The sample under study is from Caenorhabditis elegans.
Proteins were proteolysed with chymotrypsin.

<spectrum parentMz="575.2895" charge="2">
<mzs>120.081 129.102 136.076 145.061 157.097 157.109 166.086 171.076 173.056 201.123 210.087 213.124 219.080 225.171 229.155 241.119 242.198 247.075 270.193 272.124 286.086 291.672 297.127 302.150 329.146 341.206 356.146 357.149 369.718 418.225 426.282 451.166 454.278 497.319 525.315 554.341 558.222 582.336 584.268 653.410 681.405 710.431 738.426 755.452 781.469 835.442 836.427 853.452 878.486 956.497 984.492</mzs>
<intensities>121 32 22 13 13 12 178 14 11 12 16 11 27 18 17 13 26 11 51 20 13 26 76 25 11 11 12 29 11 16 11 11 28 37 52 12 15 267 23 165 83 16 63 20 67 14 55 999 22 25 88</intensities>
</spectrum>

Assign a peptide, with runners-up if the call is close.
RLPSAGVGDMF (prob. 99%)

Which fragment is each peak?
120.081	immonium F
129.102	internal GV-28
145.061	internal GD-28
157.097	internal GV
166.086	y1
173.056	internal GD
219.080	internal DM-28
242.198	a2
247.075	internal DM
270.193	b2
272.124	internal VGD
291.672	b6^2
297.127	y2
329.146	internal GVGD
341.206	b7^2
369.718	b8^2
418.225	b9-18^2
426.282	a4
451.166	y4-18
454.278	b4
497.319	a5
525.315	b5
554.341	a6
582.336	b6
653.410	a7
681.405	b7
710.431	a8
738.426	b8
835.442	b9-18
836.427	b9-17
853.452	b9
956.497	a10
984.492	b10

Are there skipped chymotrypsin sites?
Count: 0.

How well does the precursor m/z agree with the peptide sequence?
That is an error of -0.3 ppm, since the calculated m/z is 575.2897.

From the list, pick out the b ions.
b2, b4, b5, b6, b7, b8, b9 and b10.

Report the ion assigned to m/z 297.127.
Peak at m/z 297.127, assigned y2: the last 2 residues (MF), charge 1+.